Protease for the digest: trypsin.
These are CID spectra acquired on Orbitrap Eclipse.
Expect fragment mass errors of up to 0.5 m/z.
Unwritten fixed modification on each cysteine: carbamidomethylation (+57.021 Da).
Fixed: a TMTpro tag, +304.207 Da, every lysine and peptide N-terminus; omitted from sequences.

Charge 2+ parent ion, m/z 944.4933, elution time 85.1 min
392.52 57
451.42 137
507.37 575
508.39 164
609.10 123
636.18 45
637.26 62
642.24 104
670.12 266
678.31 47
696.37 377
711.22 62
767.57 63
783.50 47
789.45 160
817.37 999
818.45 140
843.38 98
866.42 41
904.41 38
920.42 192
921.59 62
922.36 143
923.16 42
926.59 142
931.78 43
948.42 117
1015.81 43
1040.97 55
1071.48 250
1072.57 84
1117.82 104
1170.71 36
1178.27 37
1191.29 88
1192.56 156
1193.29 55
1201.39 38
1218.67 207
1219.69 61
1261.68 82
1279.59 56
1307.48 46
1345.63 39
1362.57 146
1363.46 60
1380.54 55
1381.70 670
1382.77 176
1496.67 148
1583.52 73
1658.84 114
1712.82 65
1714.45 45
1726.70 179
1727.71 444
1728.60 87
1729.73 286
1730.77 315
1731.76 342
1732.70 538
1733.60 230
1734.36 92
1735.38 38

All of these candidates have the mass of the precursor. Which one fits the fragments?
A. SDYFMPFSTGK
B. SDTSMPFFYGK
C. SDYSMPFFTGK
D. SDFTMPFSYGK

Option: A; peptide: SDYFMPFSTGK. The counts of b and y ions that match are 16 for A, 10 for B, 11 for C and 7 for D.

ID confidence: 99%
Annotated peaks: 451.42 (y1); 696.37 (y4); 843.38 (y5); 1071.48 (y7); 1218.67 (y8); 1381.70 (y9); 1496.67 (y10); 507.37 (b2); 670.12 (b3); 817.37 (b4); 948.42 (b5); 1192.56 (b7); 1279.59 (b8); 1380.54 (b9); 678.31 (y4-H2O); 1261.68 (b8-H2O); 1362.57 (b9-H2O); 642.24 (a3); 789.45 (a4); 920.42 (a5); 818.45 (b4 M+1); 1072.57 (y7 M+1); 1219.69 (y8 M+1); 1363.46 (b9-H2O M+1); 1382.77 (y9 M+1)